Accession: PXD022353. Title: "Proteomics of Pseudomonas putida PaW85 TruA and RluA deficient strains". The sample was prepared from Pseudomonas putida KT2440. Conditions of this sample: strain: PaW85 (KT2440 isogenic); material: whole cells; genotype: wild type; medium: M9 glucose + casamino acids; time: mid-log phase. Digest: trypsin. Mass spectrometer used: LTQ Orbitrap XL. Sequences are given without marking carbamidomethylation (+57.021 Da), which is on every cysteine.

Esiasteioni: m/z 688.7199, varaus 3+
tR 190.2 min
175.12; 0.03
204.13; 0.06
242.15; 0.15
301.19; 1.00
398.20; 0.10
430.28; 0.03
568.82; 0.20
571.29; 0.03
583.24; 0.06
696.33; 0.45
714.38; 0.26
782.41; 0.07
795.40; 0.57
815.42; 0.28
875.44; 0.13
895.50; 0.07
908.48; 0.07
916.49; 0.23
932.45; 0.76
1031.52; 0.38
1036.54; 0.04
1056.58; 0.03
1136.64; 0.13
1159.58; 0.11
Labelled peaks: 204.13 -> y2 | 301.19 -> y3 | 714.38 -> y8 | 815.42 -> y9 | 1056.58 -> y12 | 782.41 -> b7 | 895.50 -> b8 | 1136.64 -> b11 | 568.82 -> b11^2+ | 242.15 -> int(LGA)
Likeliest peptide: DKLRPGDILGALTGDAGIPGK [0.45]; or DKLRPGDILGALTGDAGLPGK [0.45]
I/L variants: identical fragment masses.
Precursor neutral mass: 2063.138 Da
Probably mixed in: HGETSALVLQVGGSWDALAR (3+, m/z 689.69): 175.12 -> y1 | 430.28 -> y4 | 583.24 -> b6 | 696.33 -> b7 | 795.40 -> b8 | 875.44 -> y8 | 908.48 -> b9 | 932.45 -> y9 | 1031.52 -> y10 | 1036.54 -> b10 | 1159.58 -> y11